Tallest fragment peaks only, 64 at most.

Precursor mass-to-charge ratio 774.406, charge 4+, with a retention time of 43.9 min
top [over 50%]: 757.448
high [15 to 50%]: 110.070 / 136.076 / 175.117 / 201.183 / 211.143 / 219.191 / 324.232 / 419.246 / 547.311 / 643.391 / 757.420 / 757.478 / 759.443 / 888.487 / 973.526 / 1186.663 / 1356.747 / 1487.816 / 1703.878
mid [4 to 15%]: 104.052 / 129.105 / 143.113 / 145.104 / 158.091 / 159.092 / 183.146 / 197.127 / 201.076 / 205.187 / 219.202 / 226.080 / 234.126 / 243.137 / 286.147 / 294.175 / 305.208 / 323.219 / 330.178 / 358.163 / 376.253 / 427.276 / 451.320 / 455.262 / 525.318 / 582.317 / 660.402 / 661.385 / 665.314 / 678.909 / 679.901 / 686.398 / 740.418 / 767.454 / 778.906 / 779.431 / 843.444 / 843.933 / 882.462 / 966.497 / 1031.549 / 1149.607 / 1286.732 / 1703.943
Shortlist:
1. (itraq8)-NYK(itraq8)GDVAMSEIENFMPLLMQR, probability 99%
Mods: an iTRAQ 8-plex tag on the N-terminus and an iTRAQ 8-plex tag on K3
Elemental formula: C122[13C]14H220N34[15N]2O39S3
Intensity explained: 45%
Protein's organism: Felis catus
Observed mass: 3093.595 Da
Stretches of unproven order: N1-Y2, K3-D5, V6-A7, S9-E10, I11-E12, N13-F14, P16-L17, L18-Q20
Peaks accounted for: 104.05 is M immonium; 136.08 is Y immonium; 158.09 is y1-NH3; 175.12 is y1; 211.14 is int. PL; 286.15 is y2-NH3; 547.31 is y4; 582.32 is b2; 740.42 is y6-NH3; 757.45 is y6; 778.91 is b9-H2O++; 843.44 is b10-H2O++; 843.93 is b10-NH3++; 888.49 is y7; 973.53 is b12++; 1149.61 is y9; 1186.66 is b5; 1356.75 is b7; 1487.82 is b8; 1703.88 is b10

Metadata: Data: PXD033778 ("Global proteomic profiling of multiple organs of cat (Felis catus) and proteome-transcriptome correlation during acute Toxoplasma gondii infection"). The sample was taken from Felis catus. Sample details: time: 7 days post-infection. The enzyme used for digestion was trypsin. Tandem mass spectra were obtained on TripleTOF 5600.